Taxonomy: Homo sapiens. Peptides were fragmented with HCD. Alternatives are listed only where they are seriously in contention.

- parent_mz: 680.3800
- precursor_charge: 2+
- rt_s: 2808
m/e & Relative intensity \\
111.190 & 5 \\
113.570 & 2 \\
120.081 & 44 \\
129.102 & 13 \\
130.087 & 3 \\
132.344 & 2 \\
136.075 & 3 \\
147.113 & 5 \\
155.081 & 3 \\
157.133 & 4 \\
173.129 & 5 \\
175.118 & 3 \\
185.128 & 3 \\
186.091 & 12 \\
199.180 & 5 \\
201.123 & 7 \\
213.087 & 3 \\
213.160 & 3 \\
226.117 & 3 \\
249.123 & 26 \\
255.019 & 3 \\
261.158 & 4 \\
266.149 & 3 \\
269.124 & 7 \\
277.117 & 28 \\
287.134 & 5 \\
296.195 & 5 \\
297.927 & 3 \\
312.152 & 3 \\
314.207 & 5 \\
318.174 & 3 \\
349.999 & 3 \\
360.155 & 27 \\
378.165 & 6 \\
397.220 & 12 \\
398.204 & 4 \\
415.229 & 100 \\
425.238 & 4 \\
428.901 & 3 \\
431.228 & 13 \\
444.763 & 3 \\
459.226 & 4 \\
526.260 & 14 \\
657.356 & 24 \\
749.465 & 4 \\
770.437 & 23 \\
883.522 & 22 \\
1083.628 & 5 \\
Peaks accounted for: 147.113 = y(1) +K; 261.158 = y(2) +N; 318.174 = y(3) +G; 415.229 = y(4) +P; 657.356 = y(6) +LE; 770.437 = y(7) +L; 883.522 = y(8) +L; 1083.628 = y(10) +TV; 277.117 = b(2) +FE; 378.165 = b(3) +T; 129.102 = y(1)-18; 130.087 = y(1)-17; 397.220 = y(4)-18; 398.204 = y(4)-17; 526.260 = y(5)-18; 360.155 = b(3)-18; 459.226 = b(4)-18; 249.123 = a(2); 155.081 = int. PG; 173.129 = int. TV-28; 201.123 = int. TV; 213.160 = int. VL; 269.124 = int. PGN; 296.195 = int. TVL-18; 314.207 = int. TVL; 120.081 = immonium F
Best match: FETVLLLEPGNK
Conf.: 0.99
Cleavages seen: 9 of 11 | From protein: RNA polymerase II-associated protein 3 (RPAP3, Q9H6T3) | Protein positions: 373-384 | Protein's organism: Homo sapiens | Observed mass: 1358.745 Da | Stretches of unproven order: F1-E2, L7-E8